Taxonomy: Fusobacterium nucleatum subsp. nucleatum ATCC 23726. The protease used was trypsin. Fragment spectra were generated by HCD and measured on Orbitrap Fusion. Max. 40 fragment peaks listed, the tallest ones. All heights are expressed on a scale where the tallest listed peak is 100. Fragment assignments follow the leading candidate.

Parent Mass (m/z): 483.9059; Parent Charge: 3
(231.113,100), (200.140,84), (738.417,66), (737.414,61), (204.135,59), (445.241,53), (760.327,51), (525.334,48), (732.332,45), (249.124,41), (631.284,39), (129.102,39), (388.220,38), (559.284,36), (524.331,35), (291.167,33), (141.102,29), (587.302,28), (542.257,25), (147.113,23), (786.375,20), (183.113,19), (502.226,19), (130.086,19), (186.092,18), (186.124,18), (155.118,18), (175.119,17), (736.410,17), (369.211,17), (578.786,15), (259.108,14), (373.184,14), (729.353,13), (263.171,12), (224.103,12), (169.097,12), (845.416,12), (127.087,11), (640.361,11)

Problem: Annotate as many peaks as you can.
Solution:
129.102  y1-H2O
130.086  y1-NH3
147.113  y1
186.124  y2-H2O
204.135  y2
249.124  a2
259.108  b2-H2O
291.167  y3
373.184  int TDR
388.220  y4
445.241  y5
502.226  int TDRE
542.257  y6-NH3
559.284  y6
578.786  y11-NH3^2
587.302  y11^2
631.284  b5-H2O
760.327  b6-H2O

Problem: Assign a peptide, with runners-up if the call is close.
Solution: EFTDREINGPSGK
ID confidence: almost certain, 99%
Other possibilities: none close

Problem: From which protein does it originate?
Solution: Autotransporter beta-domain protein (HMPREF0397_1159, D5RD74), residues 394 to 406.

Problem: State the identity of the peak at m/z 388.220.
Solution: Peak m/z 388.220 -> y4: the last 4 residues (PSGK), charge 1+.

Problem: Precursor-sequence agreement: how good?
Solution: Expected m/z 483.9038; deviation +4.3 ppm.

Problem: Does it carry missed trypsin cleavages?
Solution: 1; cleavage was missed after R5.